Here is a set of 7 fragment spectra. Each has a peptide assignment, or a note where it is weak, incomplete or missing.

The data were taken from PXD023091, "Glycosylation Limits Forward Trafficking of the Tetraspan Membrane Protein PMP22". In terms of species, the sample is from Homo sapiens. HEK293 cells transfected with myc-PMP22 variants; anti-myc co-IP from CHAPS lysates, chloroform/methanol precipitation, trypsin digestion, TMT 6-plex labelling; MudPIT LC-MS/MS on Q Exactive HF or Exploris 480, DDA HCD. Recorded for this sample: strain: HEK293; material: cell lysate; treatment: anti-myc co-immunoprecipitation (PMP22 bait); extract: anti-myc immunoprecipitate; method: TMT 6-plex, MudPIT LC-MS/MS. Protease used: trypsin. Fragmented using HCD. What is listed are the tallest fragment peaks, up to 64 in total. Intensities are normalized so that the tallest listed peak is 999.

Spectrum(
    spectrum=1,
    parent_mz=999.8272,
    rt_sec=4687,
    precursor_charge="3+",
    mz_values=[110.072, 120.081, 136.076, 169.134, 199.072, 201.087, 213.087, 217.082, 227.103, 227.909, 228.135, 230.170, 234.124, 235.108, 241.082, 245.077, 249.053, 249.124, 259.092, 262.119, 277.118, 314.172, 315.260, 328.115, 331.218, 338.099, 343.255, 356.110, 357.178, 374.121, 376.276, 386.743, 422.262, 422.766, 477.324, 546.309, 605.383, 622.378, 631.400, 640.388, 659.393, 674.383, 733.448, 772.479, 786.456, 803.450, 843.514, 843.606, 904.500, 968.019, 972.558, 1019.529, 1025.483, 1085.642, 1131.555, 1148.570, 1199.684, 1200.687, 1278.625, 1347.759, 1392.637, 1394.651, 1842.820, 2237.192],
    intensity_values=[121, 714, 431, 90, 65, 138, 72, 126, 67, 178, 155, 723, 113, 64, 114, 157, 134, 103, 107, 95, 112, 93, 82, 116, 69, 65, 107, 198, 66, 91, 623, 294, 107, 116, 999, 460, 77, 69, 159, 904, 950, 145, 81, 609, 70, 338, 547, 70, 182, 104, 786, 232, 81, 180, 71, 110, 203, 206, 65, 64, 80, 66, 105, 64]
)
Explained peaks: no assignments
Interpretation: unassigned

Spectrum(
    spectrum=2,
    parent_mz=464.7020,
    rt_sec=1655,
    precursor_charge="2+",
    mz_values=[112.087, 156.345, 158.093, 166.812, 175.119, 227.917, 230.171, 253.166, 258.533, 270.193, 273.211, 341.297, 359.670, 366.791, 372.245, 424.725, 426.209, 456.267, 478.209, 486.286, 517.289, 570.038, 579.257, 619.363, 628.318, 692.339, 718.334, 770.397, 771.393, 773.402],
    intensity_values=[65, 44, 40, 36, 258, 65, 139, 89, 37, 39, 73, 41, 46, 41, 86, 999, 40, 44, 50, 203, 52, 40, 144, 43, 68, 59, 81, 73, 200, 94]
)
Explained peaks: no assignments
Interpretation: no peptide assigned

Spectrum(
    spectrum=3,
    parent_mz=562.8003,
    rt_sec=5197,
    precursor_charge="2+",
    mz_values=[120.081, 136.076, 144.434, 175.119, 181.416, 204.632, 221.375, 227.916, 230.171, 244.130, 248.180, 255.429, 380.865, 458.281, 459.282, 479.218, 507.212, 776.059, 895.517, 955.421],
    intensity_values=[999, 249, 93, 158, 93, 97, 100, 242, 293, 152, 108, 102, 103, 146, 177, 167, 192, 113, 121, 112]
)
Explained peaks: no assignments
Interpretation: unknown

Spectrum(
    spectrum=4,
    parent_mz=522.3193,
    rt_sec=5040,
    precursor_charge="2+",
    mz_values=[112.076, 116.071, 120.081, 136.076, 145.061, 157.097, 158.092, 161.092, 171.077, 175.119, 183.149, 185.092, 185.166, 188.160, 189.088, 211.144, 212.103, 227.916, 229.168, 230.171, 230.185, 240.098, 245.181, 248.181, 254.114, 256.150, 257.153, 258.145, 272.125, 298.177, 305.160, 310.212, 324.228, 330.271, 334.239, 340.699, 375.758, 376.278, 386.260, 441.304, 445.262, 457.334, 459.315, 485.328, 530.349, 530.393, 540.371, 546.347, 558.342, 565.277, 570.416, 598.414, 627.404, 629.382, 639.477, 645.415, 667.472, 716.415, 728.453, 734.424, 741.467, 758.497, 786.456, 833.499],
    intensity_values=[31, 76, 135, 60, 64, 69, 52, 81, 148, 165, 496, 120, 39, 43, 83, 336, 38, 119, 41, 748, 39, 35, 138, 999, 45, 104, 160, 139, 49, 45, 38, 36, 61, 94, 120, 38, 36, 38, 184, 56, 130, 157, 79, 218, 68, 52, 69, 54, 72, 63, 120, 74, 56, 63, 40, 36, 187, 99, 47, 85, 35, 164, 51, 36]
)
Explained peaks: no assignments
Interpretation: unknown

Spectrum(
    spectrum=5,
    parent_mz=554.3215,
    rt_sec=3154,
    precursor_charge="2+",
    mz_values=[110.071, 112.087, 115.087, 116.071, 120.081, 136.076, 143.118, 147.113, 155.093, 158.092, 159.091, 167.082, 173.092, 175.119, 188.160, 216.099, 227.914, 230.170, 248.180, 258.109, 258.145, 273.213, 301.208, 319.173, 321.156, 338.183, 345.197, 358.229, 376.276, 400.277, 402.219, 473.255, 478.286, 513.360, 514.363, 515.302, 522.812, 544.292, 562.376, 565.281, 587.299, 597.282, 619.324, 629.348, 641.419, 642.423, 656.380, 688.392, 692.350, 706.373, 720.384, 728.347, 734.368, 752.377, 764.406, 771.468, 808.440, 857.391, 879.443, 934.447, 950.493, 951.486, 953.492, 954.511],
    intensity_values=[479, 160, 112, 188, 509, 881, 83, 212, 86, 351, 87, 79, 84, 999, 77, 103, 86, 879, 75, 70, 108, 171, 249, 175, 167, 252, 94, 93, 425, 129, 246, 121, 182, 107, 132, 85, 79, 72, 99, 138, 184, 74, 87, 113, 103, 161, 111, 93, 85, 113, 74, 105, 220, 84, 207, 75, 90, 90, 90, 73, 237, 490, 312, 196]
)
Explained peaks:
112.087,imm(R-NH3)
136.076,imm(Y)
158.092,y1-NH3
175.119,y1
230.170,intact tag
273.213,a1
301.208,b1
321.156,y2-NH3
338.183,y2
400.277,b2
513.360,b3
641.419,b4
Interpretation: (tmt)-AVLQEYR
How sure: 70%

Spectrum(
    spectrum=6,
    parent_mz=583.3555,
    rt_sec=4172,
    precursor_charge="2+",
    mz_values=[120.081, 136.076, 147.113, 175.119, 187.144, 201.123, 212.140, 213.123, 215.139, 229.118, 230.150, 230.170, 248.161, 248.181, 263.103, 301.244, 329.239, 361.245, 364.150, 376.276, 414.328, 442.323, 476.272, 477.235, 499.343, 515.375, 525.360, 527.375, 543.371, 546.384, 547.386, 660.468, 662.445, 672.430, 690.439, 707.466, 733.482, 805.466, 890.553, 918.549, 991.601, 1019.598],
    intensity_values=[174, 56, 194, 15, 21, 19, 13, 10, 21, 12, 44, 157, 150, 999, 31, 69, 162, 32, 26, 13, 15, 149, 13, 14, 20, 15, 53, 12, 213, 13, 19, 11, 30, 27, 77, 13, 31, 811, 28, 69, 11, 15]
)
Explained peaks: no assignments
Interpretation: not identified

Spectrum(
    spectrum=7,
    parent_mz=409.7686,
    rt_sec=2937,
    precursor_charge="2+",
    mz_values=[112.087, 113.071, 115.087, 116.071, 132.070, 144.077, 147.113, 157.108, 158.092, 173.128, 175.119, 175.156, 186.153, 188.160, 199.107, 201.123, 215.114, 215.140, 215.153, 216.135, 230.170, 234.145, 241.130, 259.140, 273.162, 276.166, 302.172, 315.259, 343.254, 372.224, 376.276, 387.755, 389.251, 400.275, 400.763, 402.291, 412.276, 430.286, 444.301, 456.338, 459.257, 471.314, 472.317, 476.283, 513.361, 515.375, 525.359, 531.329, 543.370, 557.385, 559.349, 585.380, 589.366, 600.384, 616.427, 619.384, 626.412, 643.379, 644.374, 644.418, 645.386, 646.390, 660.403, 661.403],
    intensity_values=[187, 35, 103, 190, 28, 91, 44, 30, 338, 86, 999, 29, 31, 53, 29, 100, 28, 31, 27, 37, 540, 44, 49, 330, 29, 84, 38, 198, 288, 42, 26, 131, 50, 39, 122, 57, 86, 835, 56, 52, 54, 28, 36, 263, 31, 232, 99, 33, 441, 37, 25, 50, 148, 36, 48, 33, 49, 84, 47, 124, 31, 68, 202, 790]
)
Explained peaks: no assignments
Interpretation: no confident match